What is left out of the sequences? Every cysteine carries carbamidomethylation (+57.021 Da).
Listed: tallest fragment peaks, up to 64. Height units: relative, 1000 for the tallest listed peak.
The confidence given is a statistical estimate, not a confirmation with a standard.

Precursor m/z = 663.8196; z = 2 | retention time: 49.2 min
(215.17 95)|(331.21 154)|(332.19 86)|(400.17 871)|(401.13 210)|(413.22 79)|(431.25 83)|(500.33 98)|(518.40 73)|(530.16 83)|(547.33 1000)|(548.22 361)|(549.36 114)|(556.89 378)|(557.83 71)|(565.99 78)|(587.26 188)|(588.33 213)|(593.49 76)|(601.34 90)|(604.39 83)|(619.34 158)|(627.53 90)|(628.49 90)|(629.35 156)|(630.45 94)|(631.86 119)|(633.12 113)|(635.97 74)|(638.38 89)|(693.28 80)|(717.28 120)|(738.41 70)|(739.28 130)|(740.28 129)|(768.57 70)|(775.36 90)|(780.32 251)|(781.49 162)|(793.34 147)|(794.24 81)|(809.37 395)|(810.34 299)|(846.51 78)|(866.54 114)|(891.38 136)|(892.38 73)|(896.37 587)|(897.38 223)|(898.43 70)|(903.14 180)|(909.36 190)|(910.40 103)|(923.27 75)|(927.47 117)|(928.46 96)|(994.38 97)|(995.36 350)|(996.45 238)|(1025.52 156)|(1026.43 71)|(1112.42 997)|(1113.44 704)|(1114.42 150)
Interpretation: TISESFDFPQR
Certainty: high
Modified residues: none | Calculated mass: 1325.6252 Da | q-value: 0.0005 | Source protein: Methyltransferase type 11 domain-containing protein (TCDM_07419, V5AUM3) | Position in protein: 162-172 | Observed mass: 1325.625 Da
Peak annotations: 400.17: y(3) +PQR, 547.33: y(4) +F, 809.37: y(6) +FD, 896.37: y(7) +S, 1025.52: y(8) +E, 1112.42: y(9) +S, 556.89: y(9)(2+), 215.17: b(2) +TI, 431.25: b(4) +SE, 518.40: b(5) +S, 780.32: b(7) +FD, 927.47: b(8) +F, 413.22: b(4)-H2O, 909.36: b(8)-H2O, 401.13: y(3) isotope, 548.22: y(4) isotope, 781.49: b(7) isotope, 897.38: y(7) isotope, 910.40: b(8)-H2O isotope, 1026.43: y(8) isotope, 1113.44: y(9) isotope

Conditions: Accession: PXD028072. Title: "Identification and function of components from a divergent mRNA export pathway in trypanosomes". Taxon: Trypanosoma cruzi Dm28c. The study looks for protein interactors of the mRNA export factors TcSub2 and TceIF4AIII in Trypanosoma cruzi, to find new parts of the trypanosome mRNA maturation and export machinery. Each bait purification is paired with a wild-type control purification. The sample: strain: Dm28c; genotype: wild type. Proteolysis: trypsin. MS used: LTQ Orbitrap XL ETD. MS2 resolution: low (0.5 m/z tolerance).